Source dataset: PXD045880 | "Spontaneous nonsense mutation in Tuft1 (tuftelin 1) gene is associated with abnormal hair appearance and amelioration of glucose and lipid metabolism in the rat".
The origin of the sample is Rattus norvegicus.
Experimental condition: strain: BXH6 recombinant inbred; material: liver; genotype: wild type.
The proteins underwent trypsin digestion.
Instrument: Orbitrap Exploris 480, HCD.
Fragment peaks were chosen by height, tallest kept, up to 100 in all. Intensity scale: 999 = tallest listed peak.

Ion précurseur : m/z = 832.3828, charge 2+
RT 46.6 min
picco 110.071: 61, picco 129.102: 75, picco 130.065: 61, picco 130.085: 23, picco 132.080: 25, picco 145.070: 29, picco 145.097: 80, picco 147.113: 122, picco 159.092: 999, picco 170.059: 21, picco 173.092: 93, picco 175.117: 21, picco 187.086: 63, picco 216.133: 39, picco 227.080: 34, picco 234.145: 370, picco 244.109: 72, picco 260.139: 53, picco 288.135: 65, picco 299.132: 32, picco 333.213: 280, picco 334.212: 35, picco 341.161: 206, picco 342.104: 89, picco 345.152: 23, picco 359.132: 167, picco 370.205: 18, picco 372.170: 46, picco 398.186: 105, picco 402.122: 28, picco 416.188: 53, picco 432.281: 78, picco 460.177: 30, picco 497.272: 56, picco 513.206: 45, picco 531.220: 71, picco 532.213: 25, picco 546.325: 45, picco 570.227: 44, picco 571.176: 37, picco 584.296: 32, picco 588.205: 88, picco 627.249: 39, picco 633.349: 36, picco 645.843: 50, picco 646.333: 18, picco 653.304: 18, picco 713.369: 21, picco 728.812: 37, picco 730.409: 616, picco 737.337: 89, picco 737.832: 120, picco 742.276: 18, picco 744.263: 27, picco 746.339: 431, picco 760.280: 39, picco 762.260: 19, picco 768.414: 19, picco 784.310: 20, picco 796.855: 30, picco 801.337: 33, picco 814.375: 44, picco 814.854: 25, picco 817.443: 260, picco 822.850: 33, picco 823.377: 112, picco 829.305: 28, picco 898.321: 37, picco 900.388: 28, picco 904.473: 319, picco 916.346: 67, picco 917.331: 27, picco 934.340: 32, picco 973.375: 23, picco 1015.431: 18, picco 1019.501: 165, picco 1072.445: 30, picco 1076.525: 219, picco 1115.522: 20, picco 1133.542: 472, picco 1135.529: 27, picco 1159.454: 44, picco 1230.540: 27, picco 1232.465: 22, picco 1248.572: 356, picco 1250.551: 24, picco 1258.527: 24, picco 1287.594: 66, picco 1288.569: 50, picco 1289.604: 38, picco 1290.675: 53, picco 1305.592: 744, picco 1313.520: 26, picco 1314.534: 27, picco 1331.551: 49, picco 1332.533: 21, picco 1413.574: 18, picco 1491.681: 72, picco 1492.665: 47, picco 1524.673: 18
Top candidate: ATWGDGGDSSPSNVVSK, 99%
Formula: C69H106N20O28; Precursor mass error: +1.5 ppm; Share of listed intensity explained: 81%; Backbone bonds with an ion: 15 of 16; Taxon: Rattus norvegicus; Observed mass: 1662.751 Da
Assignments: 129.102 -> y1-H2O, 130.085 -> y1-NH3, 145.097 -> a2, 147.113 -> y1, 159.092 -> Imm-W, 173.092 -> b2, 216.133 -> y2-H2O, 234.145 -> y2, 244.109 -> int WG, 260.139 -> int TW-CO, 288.135 -> int TW, 299.132 -> int PSN, 333.213 -> y3, 341.161 -> b3-H2O, 359.132 -> int WGD, 398.186 -> b4-H2O, 416.188 -> b4, 432.281 -> y4, 497.272 -> int PSNVV, 513.206 -> b5-H2O, 531.220 -> b5, 546.325 -> y5, 570.227 -> b6-H2O, 627.249 -> b7-H2O, 653.304 -> y14^2, 730.409 -> y7, 737.337 -> y15-H2O^2, 737.832 -> y15-NH3^2, 742.276 -> b8-H2O, 746.339 -> y15^2, 796.855 -> y16^2, 817.443 -> y8, 823.377 -> precursor-H2O^2, 829.305 -> b9-H2O, 904.473 -> y9, 916.346 -> b10-H2O, 1019.501 -> y10, 1076.525 -> y11, 1115.522 -> y12-H2O, 1133.542 -> y12, 1248.572 -> y13, 1287.594 -> y14-H2O, 1288.569 -> y14-NH3, 1305.592 -> y14, 1314.534 -> b14-NH3, 1331.551 -> b14, 1491.681 -> y15